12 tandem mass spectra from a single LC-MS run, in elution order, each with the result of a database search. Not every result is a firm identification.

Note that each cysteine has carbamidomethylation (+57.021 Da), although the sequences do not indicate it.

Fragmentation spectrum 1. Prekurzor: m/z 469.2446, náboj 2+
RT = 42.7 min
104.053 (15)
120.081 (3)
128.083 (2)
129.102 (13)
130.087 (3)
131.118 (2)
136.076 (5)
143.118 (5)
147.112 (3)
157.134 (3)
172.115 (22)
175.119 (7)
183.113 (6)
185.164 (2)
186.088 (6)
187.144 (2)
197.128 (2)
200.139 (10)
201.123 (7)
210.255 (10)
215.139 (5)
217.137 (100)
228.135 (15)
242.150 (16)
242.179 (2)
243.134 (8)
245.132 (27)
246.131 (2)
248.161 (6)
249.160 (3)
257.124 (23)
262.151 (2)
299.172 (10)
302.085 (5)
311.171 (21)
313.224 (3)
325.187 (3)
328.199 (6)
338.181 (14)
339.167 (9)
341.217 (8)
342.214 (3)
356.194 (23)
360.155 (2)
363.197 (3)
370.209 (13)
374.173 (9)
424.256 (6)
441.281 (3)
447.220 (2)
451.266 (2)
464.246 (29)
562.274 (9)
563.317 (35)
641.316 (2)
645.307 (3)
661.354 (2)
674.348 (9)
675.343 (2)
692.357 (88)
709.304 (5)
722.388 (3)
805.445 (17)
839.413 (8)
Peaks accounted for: a2 at 217.137, y6 at 692.357, y5 at 563.317, y4 at 464.246, b2 at 245.132, y7 at 805.445, imm(M) at 104.053, y6-H2O at 674.348, b3 at 374.173, internal LE at 243.134, y1 at 175.119, internal VT at 201.123, internal VT-H2O at 183.113, internal LE-CO at 215.139, y3 at 363.197, b6 at 675.343, y4-NH3 at 447.220, y2 at 262.151
Candidate sequences:
* MLEVTTSR at M+1	99%
From protein: Peptidase M16 (BSQ49_03345, A0A3Q8C918) | Species: Liquorilactobacillus hordei | Order not shown by the fragments: none

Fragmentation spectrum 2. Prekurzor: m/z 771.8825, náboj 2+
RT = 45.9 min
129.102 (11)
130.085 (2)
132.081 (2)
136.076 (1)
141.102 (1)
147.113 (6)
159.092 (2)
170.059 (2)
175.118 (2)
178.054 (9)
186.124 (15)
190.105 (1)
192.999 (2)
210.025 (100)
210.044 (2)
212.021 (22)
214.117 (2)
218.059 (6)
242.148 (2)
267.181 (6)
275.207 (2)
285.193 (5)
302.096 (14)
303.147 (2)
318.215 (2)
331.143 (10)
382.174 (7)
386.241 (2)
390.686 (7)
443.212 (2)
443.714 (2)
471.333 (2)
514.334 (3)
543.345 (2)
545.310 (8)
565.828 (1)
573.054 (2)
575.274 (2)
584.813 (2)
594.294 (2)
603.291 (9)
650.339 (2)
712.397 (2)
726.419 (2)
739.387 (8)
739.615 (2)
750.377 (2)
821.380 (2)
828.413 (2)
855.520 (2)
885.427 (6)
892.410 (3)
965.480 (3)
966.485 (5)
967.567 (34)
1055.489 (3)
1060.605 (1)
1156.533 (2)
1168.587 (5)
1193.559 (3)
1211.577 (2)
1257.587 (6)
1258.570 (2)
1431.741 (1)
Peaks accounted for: b2 at 186.124, prec-CH4SO(2+) at 739.387, y11 at 1257.587, b3-H2O at 267.181, b3 at 285.193, y8 at 892.410, y9 at 1055.489, y7 at 821.380, y5 at 575.274, y1 at 175.118, b4 at 386.241, y10 at 1156.533, b6 at 650.339, imm(Y) at 136.076
Candidate sequences:
* GKVTTYAVM[Oxidation]GVEDR at M+1	90%
From protein: Large ribosomal subunit assembly factor BipA (bipA, A0A3Q8CM46) | Species: Liquorilactobacillus hordei | Order not shown by the fragments: G1-K2, V8-M9, G10-D13

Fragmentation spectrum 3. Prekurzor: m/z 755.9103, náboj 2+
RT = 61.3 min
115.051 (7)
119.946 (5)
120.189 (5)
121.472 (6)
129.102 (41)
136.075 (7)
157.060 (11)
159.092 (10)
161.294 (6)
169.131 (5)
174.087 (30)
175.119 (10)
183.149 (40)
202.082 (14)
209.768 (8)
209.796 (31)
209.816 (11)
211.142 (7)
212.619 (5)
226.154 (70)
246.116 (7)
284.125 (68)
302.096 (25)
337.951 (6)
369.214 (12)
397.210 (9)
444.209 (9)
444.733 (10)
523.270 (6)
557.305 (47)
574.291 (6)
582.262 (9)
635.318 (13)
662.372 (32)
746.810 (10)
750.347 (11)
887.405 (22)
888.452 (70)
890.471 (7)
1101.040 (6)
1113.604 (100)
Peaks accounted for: y10 at 1113.604, y8 at 888.452, internal PK at 226.154, b3 at 284.125, y10(2+) at 557.305, internal PI-CO at 183.149, y12(2+) at 662.372, y5 at 635.318, a4 at 369.214, y1 at 175.119, y8(2+) at 444.733, b4 at 397.210, internal PI at 211.142
Candidate sequences:
* GEPIPKPGVPESFR at M+1	80%

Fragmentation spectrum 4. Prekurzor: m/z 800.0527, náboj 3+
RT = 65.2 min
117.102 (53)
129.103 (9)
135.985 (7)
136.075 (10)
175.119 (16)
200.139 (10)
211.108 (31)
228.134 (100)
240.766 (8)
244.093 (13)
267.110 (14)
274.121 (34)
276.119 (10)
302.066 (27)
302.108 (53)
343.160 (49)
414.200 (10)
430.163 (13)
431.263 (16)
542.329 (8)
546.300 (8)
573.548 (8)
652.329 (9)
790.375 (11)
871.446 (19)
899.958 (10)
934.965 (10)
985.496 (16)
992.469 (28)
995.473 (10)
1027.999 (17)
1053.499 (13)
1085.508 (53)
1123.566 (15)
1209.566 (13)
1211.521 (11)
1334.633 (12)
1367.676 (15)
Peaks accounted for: b2 at 228.134, y21(2+) at 1085.508, b3 at 343.160, b2-NH3 at 211.108, y19(2+) at 992.469, y8 at 871.446, y20(2+) at 1027.999, y9 at 985.496, y4 at 431.263, y13 at 1367.676, internal QD at 244.093, y11 at 1209.566, b4 at 414.200, a2 at 200.139, y18(2+) at 934.965, y1-H2O at 129.103
Candidate sequences:
* VQDADAGIM[Oxidation]ISASHNPVEDNGIK at M+1	90%
From protein: Phosphoglucosamine mutase (glmM, A0A3Q8CT85) | Species: Liquorilactobacillus hordei | Order not shown by the fragments: V1-Q2, A6-I10, S11-A12, S13-H14, P16-D19, N20-K23

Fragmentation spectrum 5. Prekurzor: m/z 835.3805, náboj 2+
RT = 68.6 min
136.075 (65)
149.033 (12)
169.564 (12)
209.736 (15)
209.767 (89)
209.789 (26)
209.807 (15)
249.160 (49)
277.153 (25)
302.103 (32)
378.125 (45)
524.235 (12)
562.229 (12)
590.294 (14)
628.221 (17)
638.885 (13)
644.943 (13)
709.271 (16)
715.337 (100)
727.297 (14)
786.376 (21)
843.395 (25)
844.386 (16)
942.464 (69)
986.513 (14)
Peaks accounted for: y6 at 715.337, y8 at 942.464, imm(Y) at 136.075, b3 at 378.125, y7 at 843.395, b5 at 628.221, b6-H2O at 709.271, b6 at 727.297
Candidate sequences:
* DFDYSVVQPEGEQR at M+1	90%
From protein: Isoleucine--tRNA ligase (ileS, A0A3Q8CCH4) | Species: Liquorilactobacillus hordei | Order not shown by the fragments: D1-D3, Y4-S5, P9-R14

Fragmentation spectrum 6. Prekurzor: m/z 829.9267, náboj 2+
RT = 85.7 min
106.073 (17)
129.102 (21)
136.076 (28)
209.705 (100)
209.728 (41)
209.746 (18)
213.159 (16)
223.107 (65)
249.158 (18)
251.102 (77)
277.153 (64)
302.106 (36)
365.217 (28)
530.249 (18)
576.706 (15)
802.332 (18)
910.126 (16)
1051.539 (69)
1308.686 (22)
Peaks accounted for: b2 at 251.102, y10 at 1051.539, a2 at 223.107, imm(Y) at 136.076, y3 at 365.217, y13 at 1308.686, y1-H2O at 129.102
Candidate sequences:
* SYVSGIGNSSIEVFAK at M+1	90%
From protein: Acyl-CoA thioesterase (BSQ49_00080, A0A3Q8CBS5) | Species: Liquorilactobacillus hordei | Order not shown by the fragments: S1-Y2, S4-I6, G7-V13, F14-K16

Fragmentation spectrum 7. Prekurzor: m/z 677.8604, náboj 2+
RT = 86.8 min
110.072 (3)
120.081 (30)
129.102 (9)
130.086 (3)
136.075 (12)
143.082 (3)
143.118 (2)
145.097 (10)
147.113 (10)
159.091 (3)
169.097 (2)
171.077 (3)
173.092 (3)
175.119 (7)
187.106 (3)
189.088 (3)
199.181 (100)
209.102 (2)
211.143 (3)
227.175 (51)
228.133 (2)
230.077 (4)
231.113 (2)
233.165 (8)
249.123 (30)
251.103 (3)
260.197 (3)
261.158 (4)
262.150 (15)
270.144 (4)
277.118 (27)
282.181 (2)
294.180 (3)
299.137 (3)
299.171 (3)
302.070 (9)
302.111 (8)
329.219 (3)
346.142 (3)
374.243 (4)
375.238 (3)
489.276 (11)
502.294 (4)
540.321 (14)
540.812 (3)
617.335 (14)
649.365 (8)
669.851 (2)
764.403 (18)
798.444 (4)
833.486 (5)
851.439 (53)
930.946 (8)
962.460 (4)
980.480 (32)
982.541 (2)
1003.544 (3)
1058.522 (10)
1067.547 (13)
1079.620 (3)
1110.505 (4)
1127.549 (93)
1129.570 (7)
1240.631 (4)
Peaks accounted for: a2 at 199.181, y9 at 1127.549, y7 at 851.439, b2 at 227.175, y8 at 980.480, imm(F) at 120.081, internal FE-CO at 249.123, internal FE at 277.118, y6 at 764.403, y2 at 262.150, y5 at 617.335, y4 at 489.276, internal IF-CO at 233.165, y1 at 175.119, internal IF at 261.158, b3 at 374.243, b8-NH3 at 962.460, y10 at 1240.631, y3 at 375.238, internal NI at 228.133
Candidate sequences:
* IIFESFQNISR at M+1	99%
From protein: Thiamine diphosphokinase (BSQ49_07625, A0A3S6QPZ1) | Species: Liquorilactobacillus hordei | Order not shown by the fragments: none

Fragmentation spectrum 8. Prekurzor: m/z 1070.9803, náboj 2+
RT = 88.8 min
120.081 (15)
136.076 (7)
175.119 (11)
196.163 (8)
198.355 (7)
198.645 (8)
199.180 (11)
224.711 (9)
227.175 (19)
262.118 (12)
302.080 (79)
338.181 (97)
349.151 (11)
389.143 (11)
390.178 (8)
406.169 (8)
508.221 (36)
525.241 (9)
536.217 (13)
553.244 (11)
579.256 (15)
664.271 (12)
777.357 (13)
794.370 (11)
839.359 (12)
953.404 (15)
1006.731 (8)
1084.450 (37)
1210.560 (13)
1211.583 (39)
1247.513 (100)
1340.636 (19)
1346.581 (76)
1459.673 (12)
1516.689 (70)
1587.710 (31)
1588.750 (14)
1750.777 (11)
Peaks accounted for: y10 at 1247.513, y2 at 338.181, y11 at 1346.581, y13 at 1516.689, y9 at 1084.450, internal VYMN at 508.221, y14 at 1587.710, imm(F) at 120.081, y8 at 953.404, b5-NH3 at 536.217, b8-NH3 at 777.357, y12 at 1459.673, b7-NH3 at 664.271, y7 at 839.359, internal FN at 262.118, b5 at 553.244, y1 at 175.119, b8 at 794.370, internal NYA at 349.151, y15 at 1750.777, b4 at 390.178, internal NYAG at 406.169, imm(Y) at 136.076
Candidate sequences:
* AGFNYAGIVYMNNNSADYR at M+1	99%
From protein: GNAT family N-acetyltransferase (BSQ49_11085, A0A3S6QRD9) | Species: Liquorilactobacillus hordei | Order not shown by the fragments: A1-N4, N13-D17

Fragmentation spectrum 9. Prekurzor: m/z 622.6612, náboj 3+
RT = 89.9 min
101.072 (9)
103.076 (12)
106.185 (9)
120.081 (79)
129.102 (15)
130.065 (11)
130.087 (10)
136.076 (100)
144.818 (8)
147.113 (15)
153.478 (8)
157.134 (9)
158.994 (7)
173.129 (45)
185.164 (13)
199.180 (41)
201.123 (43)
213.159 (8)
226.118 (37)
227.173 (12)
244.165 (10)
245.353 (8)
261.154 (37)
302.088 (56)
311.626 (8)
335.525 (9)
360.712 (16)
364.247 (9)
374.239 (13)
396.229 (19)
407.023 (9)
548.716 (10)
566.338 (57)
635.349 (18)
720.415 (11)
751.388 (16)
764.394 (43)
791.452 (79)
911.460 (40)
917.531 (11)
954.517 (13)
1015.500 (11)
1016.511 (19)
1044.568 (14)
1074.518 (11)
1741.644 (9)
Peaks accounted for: imm(Y) at 136.076, b8 at 791.452, imm(F) at 120.081, b5 at 566.338, y6 at 764.394, y7 at 911.460, internal PQ at 226.118, y2 at 261.154, b8(2+) at 396.229, y5 at 635.349, b7(2+) at 360.712, y1 at 147.113, y1-H2O at 129.102, y3 at 374.239, b9 at 954.517, b7 at 720.415, y8 at 1074.518, y1-NH3 at 130.087, imm(Q) at 101.072, a2 at 157.134
Candidate sequences:
* ALRPQPGAYFENFLNK at M+1	99%
From protein: Methionyl-tRNA formyltransferase (fmt, A0A3Q8CXT0) | Species: Liquorilactobacillus hordei | Order not shown by the fragments: A1-Q5, P6-G7, N12-F13

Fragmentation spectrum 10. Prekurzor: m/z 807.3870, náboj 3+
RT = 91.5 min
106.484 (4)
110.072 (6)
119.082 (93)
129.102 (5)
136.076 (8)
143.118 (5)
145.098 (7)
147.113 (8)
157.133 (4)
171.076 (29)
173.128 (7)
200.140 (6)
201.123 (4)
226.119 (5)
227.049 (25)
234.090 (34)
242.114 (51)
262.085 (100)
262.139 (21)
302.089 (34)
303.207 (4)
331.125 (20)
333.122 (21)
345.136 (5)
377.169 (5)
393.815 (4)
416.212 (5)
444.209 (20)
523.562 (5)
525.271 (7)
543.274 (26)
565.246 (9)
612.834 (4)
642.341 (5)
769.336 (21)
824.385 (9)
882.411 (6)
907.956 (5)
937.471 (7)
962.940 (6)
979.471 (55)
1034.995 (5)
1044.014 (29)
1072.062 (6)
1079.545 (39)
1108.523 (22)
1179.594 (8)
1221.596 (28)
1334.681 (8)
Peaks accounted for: b2 at 262.085, y9 at 979.471, y20(2+) at 1079.545, a2 at 234.090, y19(2+) at 1044.014, y11 at 1221.596, y10 at 1108.523, b3 at 333.122, y7 at 769.336, y2 at 262.139, y5 at 565.246, y1 at 147.113, y12 at 1334.681, y8 at 882.411, imm(H) at 110.072, y3 at 377.169, y19-H2O(2+) at 1034.995, y16(2+) at 907.956, y1-H2O at 129.102
Candidate sequences:
* TCAGTNTELHLIEPLGFSTDDK at M+1	99%
From protein: Putative tRNA (cytidine(34)-2'-O)-methyltransferase (BSQ49_03330, A0A3Q8CBN6) | Species: Liquorilactobacillus hordei | Order not shown by the fragments: T1-C2, G4-N6, T7-H10, G16-F17, S18-T19

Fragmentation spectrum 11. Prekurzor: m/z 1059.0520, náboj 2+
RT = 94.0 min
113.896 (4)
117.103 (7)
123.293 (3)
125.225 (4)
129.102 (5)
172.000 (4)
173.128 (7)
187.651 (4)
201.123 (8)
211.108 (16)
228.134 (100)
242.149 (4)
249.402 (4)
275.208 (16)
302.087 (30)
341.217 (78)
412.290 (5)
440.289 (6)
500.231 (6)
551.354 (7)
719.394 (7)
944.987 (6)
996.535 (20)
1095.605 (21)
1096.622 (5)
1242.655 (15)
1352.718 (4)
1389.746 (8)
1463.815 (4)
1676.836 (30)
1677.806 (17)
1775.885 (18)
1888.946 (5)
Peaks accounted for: b2 at 228.134, b3 at 341.217, y14 at 1676.836, y9 at 1095.605, y8 at 996.535, y15 at 1775.885, b2-NH3 at 211.108, y2 at 275.208, y10 at 1242.655, internal VT at 201.123, y11 at 1389.746, internal VT-CO at 173.128, y4 at 551.354, b4 at 440.289, y16(2+) at 944.987, a4 at 412.290, y1-H2O at 129.102, y16 at 1888.946, internal QL at 242.149
Candidate sequences:
* VQLVGDDFFVTNTEYLKK at M+1	99%
From protein: Enolase (eno, A0A3S6QN75) | Species: Liquorilactobacillus hordei | Order not shown by the fragments: V1-Q2, G5-D7, T11-E14, Y15-L16

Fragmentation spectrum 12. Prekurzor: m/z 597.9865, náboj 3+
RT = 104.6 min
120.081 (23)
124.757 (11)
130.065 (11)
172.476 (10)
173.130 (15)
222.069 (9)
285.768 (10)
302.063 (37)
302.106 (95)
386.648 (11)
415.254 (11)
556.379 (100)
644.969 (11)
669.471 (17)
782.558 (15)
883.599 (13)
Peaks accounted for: y5 at 556.379, imm(F) at 120.081, y6 at 669.471, y7 at 782.558, y8 at 883.599
Candidate sequences:
* M[Oxidation]QN[Deamidated]GGWAFTLIPALKK	80%

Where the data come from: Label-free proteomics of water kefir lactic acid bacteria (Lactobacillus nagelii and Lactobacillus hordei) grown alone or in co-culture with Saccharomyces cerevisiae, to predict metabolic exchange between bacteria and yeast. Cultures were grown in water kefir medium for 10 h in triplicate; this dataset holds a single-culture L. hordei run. Experimental condition: organism: Liquorilactobacillus hordei; strain: TMW 1.1822; material: whole culture cells; treatment: none (single culture); time: 10 hour; medium: water kefir medium. Proteins were subjected to digestion with trypsin. The instrument was Q Exactive HF, and the fragmentation method was HCD.